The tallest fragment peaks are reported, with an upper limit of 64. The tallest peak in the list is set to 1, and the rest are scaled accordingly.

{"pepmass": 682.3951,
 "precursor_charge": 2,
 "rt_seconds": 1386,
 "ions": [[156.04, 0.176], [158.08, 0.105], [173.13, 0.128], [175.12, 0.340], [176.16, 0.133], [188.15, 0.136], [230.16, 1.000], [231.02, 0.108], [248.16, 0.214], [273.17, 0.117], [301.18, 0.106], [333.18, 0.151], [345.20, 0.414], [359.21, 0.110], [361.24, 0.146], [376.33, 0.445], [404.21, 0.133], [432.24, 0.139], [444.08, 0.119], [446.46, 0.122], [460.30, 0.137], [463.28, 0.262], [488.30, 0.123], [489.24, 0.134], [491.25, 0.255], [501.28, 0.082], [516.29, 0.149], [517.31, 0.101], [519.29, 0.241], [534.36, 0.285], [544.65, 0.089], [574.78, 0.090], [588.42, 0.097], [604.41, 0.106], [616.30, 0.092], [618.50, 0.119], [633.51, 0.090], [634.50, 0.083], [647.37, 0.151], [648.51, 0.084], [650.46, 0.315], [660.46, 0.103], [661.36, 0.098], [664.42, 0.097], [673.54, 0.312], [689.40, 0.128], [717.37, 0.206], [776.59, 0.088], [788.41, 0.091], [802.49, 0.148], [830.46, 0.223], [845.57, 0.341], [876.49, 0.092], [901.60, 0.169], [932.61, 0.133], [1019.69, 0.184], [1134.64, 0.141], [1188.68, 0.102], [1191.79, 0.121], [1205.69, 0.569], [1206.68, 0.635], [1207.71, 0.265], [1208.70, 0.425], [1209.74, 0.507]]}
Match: [TMT6plex]-DSSPTLASK[TMT6plex] - confident, 99%
Modifications: a TMT 6/10/11-plex tag on the N-terminus and a TMT 6/10/11-plex tag on K9; Calculated mass: 1362.7760 Da; Precursor mass error: -0.3 ppm; Intensity explained: 35%; Cleavages seen: 8 of 8; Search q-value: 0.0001; Species: Homo sapiens; Observed mass: 1362.776 Da; Order not shown by the fragments: none
Identified fragments: 376.33 [y1]; 463.28 [y2]; 534.36 [y3]; 647.37 [y4]; 845.57 [y6]; 932.61 [y7]; 1019.69 [y8]; 345.20 [b1]; 432.24 [b2]; 519.29 [b3]; 616.30 [b4]; 717.37 [b5]; 830.46 [b6]; 901.60 [b7]; 501.28 [b3-H2O]; 404.21 [a2]; 491.25 [a3]; 689.40 [a5]; 802.49 [a6]; 673.54 [precursor-H2O++]; 648.51 [y4 isotope]

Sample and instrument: Sampled organism(s): Homo sapiens. Digestion enzyme: trypsin. Note that the data were acquired on Orbitrap Fusion with HCD fragmentation. MS2 resolution: low (0.5 m/z tolerance).